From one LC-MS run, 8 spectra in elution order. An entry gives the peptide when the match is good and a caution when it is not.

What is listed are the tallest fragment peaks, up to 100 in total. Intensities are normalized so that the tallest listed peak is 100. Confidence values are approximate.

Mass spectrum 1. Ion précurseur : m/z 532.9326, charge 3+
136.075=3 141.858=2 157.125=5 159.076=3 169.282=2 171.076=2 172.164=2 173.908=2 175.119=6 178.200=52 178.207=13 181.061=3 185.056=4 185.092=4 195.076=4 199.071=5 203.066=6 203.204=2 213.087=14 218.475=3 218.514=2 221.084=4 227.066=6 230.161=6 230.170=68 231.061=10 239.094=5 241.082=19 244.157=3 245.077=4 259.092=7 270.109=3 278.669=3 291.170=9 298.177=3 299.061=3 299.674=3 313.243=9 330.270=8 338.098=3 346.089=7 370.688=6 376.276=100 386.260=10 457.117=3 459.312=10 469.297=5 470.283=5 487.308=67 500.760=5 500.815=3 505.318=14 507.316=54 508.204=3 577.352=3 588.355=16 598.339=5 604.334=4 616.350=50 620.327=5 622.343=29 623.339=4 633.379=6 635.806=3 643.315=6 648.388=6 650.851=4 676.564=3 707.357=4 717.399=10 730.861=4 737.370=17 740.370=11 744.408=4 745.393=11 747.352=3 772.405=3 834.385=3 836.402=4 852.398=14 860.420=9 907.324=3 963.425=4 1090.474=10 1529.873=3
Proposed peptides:
1. K[+229.1629]EEEDDDMK[+229.1629] (0.75)
2. [+229.1629]-KEEEDDDMK[+229.1629] (0.25)
Organism: Mus musculus
Neutral mass: 1595.776 Da
Ion assignments (top candidate):
203.066: int DD-CO
227.066: int ED-H2O
230.170: cleaved tag
231.061: int DD
241.082: int EE-H2O
244.157: b2++
245.077: int ED
259.092: int EE
299.674: b3-H2O++
330.270: a1
346.089: int DDD
376.276: y1
459.312: a2
469.297: b2-H2O
470.283: b2-NH3
487.308: b2
507.316: y2
588.355: a3
598.339: b3-H2O
604.334: y3-H2O
616.350: b3
622.343: y3
717.399: a4
737.370: y4
745.393: b4
834.385: y5-H2O
852.398: y5
860.420: b5
963.425: y6-H2O
1090.474: b7

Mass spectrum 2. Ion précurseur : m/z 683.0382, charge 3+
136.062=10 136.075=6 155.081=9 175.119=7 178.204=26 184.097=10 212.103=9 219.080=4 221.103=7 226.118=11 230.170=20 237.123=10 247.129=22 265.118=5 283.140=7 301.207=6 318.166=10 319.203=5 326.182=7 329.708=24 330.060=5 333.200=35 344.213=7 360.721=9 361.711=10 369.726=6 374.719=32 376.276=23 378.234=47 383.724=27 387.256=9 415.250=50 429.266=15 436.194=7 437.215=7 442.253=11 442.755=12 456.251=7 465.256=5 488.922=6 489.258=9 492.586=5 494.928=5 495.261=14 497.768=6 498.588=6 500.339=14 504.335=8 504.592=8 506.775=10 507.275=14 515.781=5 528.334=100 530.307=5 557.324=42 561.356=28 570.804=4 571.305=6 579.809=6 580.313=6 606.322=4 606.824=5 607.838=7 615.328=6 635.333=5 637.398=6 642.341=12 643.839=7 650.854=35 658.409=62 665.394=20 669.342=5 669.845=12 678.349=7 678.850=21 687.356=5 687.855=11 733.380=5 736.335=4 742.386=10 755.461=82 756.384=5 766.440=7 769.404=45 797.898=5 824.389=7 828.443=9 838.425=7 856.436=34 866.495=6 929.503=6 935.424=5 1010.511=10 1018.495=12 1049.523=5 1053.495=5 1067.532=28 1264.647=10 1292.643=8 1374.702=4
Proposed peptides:
1. [+229.1629]-AQQPDSPGGPQPPGQK[+229.1629] (0.99)
Calculated monoisotopic mass: 2046.0900 Da
Mass error: +1.4 ppm
Organism: Mus musculus
Neutral mass: 2046.093 Da
Ion assignments:
212.103: int PGG
230.170: cleaved tag
283.140: int GPQ
301.207: b1
329.708: y4++
376.276: y1
378.234: y5++
429.266: b2
437.215: int PGGPQ
504.335: y2
557.324: b3
561.356: y3
658.409: y4
755.461: y5
769.404: b5
828.443: a6
838.425: b6-H2O
856.436: b6
866.495: y6-NH3
1010.511: b8
1049.523: b9-H2O
1067.532: b9
1264.647: a11
1292.643: b11

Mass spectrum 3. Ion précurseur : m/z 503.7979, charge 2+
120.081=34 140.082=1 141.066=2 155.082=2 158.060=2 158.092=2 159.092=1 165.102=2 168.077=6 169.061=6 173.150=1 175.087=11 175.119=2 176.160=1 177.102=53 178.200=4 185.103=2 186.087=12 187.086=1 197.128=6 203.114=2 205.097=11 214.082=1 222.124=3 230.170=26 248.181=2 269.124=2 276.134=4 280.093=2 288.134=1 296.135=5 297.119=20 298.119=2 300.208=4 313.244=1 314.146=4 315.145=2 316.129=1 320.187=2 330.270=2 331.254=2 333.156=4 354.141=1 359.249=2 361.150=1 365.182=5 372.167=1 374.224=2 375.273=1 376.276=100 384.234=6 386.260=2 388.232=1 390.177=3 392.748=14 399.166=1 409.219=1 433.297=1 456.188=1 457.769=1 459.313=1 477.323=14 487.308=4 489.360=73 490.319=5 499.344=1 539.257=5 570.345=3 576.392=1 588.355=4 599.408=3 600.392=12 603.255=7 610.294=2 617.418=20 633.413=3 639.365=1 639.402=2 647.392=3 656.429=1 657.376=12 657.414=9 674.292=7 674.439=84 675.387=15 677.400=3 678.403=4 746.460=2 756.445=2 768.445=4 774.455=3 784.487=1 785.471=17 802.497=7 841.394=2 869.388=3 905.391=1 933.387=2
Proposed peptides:
1. GFQGQLK[+229.1629] (0.98)
Calculated monoisotopic mass: 1005.5810 Da
Mass error: +0.2 ppm
Organism: Mus musculus
Neutral mass: 1005.581 Da
Ion assignments:
120.081: immonium F
158.092: int QG-CO
177.102: a2
186.087: int QG
187.086: b2-H2O
205.097: b2
230.170: cleaved tag
276.134: int FQ
314.146: int QGQ
315.145: b3-H2O
316.129: b3-NH3
333.156: b3
359.249: y1-NH3
372.167: b4-H2O
376.276: y1
390.177: b4
489.360: y2
599.408: y3-H2O
600.392: y3-NH3
617.418: y3
656.429: y4-H2O
657.414: y4-NH3
674.439: y4
785.471: y5-NH3
802.497: y5

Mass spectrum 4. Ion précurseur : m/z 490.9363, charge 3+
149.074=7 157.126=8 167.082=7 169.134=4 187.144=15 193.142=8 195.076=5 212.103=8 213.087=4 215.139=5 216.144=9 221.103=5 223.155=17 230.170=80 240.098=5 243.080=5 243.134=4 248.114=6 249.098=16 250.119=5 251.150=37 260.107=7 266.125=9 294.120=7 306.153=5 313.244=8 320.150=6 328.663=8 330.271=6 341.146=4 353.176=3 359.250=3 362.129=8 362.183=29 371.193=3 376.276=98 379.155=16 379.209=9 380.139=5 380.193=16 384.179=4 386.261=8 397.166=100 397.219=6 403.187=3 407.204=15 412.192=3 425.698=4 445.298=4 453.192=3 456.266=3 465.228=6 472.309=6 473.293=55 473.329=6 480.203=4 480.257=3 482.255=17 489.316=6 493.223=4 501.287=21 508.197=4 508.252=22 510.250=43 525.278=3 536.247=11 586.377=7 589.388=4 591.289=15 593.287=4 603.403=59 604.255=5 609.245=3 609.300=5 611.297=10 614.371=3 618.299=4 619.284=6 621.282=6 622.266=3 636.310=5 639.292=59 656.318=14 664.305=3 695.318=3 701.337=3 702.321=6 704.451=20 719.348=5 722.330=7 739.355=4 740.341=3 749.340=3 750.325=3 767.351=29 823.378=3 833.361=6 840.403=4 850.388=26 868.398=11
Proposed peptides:
1. MQHLEQTLNK[+229.1629] (0.99)
Calculated monoisotopic mass: 1469.7863 Da
Mass error: +0.5 ppm
Neutral mass: 1469.787 Da
Ion assignments:
187.144: int TL-CO
215.139: int TL
223.155: int HL-CO
230.170: cleaved tag
243.080: b2-NH3
243.134: int LE
251.150: int HL
260.107: b2
266.125: int QH
320.150: b5++
359.250: y1-NH3
362.183: int HLE-H2O
371.193: int LEQ
376.276: y1
379.155: b3-H2O
379.209: int QHL
380.139: b3-NH3
380.193: int HLE
384.179: b6++
397.166: b3
425.698: b7-H2O++
472.309: y2-H2O
473.293: y2-NH3
482.255: a4
493.223: b4-NH3
508.252: int QHLE
510.250: b4
586.377: y3-NH3
603.403: y3
611.297: a5
621.282: b5-H2O
622.266: b5-NH3
639.292: b5
704.451: y4
739.355: a6
749.340: b6-H2O
750.325: b6-NH3
767.351: b6
840.403: a7
850.388: b7-H2O
868.398: b7

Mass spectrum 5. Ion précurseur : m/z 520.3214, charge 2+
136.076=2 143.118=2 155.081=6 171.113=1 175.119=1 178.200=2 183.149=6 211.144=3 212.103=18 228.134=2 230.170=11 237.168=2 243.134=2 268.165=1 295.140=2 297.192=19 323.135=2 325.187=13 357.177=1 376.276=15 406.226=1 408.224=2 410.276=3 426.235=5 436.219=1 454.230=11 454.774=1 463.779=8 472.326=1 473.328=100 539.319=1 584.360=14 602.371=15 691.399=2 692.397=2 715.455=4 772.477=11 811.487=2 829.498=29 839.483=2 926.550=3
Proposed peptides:
1. LPGGLEPK[+229.1629] (0.99)
Calculated monoisotopic mass: 1038.6276 Da
Mass error: +0.6 ppm
Organism: Mus musculus
Neutral mass: 1038.628 Da
Ion assignments:
143.118: int GL-CO
155.081: int PG
171.113: int GL
183.149: a2
211.144: b2
212.103: int PGG
228.134: int GGL
230.170: cleaved tag
243.134: int LE
268.165: b3
297.192: a4
325.187: b4
357.177: int GGLE
376.276: y1
454.230: int PGGLE
454.774: y7-H2O++
463.779: y7++
473.328: y2
584.360: y3-H2O
602.371: y3
715.455: y4
772.477: y5
811.487: y6-H2O
829.498: y6
926.550: y7

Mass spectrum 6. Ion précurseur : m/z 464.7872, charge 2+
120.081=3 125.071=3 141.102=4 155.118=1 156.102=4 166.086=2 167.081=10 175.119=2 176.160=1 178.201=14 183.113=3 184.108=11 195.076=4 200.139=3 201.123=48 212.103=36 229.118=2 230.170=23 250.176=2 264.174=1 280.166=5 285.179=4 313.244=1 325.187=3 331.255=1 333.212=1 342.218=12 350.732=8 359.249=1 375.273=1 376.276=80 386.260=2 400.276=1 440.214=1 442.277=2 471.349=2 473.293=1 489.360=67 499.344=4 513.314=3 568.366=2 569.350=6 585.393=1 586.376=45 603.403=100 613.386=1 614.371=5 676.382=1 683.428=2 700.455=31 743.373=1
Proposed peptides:
1. GPGIDIK[+229.1629] (0.90)
Calculated monoisotopic mass: 927.5592 Da
Mass error: +0.7 ppm
Organism: Mus musculus
Neutral mass: 927.560 Da
Ion assignments:
184.108: a3
201.123: int ID-CO
212.103: b3
229.118: int ID
230.170: cleaved tag
325.187: b4
359.249: y1-NH3
376.276: y1
440.214: b5
471.349: y2-H2O
489.360: y2
586.376: y3-H2O

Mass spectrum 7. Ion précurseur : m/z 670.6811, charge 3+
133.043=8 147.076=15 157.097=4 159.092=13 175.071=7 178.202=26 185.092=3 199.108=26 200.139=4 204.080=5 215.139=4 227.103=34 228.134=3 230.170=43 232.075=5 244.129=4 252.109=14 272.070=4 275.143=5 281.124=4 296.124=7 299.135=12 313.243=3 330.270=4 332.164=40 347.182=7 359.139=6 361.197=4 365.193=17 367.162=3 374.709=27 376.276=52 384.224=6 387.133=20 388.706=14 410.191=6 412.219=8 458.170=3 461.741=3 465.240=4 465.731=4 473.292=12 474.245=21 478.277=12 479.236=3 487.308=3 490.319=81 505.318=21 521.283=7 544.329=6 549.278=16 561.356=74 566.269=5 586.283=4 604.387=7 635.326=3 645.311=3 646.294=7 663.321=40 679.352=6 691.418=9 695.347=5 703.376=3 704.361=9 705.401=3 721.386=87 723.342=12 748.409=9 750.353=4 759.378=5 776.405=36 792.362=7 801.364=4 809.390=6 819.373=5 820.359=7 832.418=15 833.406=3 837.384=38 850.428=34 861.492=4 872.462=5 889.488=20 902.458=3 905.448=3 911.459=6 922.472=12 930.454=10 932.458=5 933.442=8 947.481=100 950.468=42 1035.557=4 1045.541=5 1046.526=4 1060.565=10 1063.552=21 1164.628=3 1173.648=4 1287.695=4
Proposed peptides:
1. SSPSNIHNILPEC[+57.0215]ANK[+229.1629] (0.99)
Calculated monoisotopic mass: 2009.0203 Da
Mass error: +0.6 ppm
Organism: Mus musculus
Neutral mass: 2009.021 Da
Ion assignments:
133.043: immonium C(cam)
147.076: a2
157.097: int SP-CO
175.071: b2
185.092: int SP
199.108: int PE-CO
200.139: int NI-CO
204.080: int C[+57.0215]A-CO
227.103: int PE
228.134: int NI
230.170: cleaved tag
232.075: int C[+57.0215]A
244.129: a3
252.109: int HN
281.124: int PSN-H2O
299.135: int PSN
361.197: y4++
365.193: int NIH
376.276: y1
387.133: int PEC[+57.0215]
410.191: b8-H2O++
412.219: int PSNI
458.170: int PEC[+57.0215]A
465.240: y6-H2O++
465.731: y6-NH3++
473.292: y2-NH3
474.245: y6++
478.277: int IHNI
479.236: int NIHN
490.319: y2
544.329: y3-NH3
549.278: int PSNIH
561.356: y3
586.283: b6
663.321: int PSNIHN
695.347: a7
703.376: y4-H2O
704.361: y4-NH3
721.386: y4
723.342: b7
809.390: a8
819.373: b8-H2O
820.359: b8-NH3
832.418: y5-H2O
833.406: y5-NH3
837.384: b8
850.428: y5
922.472: a9
930.454: y6-NH3
932.458: b9-H2O
933.442: b9-NH3
947.481: y6
950.468: b9
1035.557: a10
1045.541: b10-H2O
1046.526: b10-NH3
1060.565: y7
1063.552: b10
1173.648: y8
1287.695: y9

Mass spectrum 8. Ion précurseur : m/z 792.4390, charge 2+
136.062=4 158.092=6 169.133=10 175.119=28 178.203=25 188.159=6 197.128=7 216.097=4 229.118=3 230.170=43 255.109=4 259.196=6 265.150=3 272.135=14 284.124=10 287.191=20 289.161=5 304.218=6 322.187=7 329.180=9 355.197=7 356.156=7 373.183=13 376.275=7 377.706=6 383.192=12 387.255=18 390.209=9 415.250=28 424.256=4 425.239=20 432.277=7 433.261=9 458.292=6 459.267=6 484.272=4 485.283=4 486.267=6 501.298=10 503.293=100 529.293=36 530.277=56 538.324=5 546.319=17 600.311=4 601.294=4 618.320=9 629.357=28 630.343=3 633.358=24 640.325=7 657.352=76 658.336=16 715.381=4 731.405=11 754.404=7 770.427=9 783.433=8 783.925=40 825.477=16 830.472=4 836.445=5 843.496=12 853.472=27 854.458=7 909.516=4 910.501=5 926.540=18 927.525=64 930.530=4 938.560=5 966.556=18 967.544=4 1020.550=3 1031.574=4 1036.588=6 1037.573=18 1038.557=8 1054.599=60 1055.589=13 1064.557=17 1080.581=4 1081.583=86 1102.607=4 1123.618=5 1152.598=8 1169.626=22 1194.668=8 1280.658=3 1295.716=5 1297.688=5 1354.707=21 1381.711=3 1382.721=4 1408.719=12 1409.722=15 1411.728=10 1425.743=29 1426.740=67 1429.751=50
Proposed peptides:
1. [+229.1629]-GQNQPVLN[+0.9840]ITNR (0.99)
Calculated monoisotopic mass: 1582.8630 Da
Mass error: +0.3 ppm
Organism: Mus musculus
Neutral mass: 1582.863 Da
Ion assignments:
158.092: y1-NH3
169.133: int PV-CO
175.119: y1
197.128: int PV
216.097: int TN
229.118: int LN[+0.9840]
230.170: cleaved tag
259.196: a1
272.135: y2-NH3
287.191: b1
289.161: y2
329.180: int ITN
373.183: y3-NH3
387.255: a2
390.209: y3
415.250: b2
425.239: int PVLN[+0.9840]
485.283: y4-H2O
486.267: y4-NH3
501.298: a3
503.293: y4
529.293: b3
538.324: int PVLN[+0.9840]I
600.311: y5-H2O
601.294: y5-NH3
618.320: y5
629.357: a4
640.325: b4-NH3
657.352: b4
731.405: y6
754.404: b5
783.433: precursor-H2O++
783.925: precursor-NH3++
825.477: a6
830.472: y7
836.445: b6-NH3
853.472: b6
909.516: y8-H2O
910.501: y8-NH3
927.525: y8
938.560: a7
966.556: b7
1037.573: y9-H2O
1038.557: y9-NH3
1055.589: y9
1064.557: b8-NH3
1081.583: b8
1152.598: y10-NH3
1169.626: y10
1194.668: b9
1280.658: y11-NH3
1295.716: b10
1297.688: y11

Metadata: Organism of origin: Mus musculus. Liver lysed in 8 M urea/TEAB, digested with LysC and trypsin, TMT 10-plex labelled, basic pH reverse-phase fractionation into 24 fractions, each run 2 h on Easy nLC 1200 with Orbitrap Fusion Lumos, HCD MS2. Protease for the digest: trypsin. The spectra come from Orbitrap Fusion Lumos, and fragmentation was by HCD.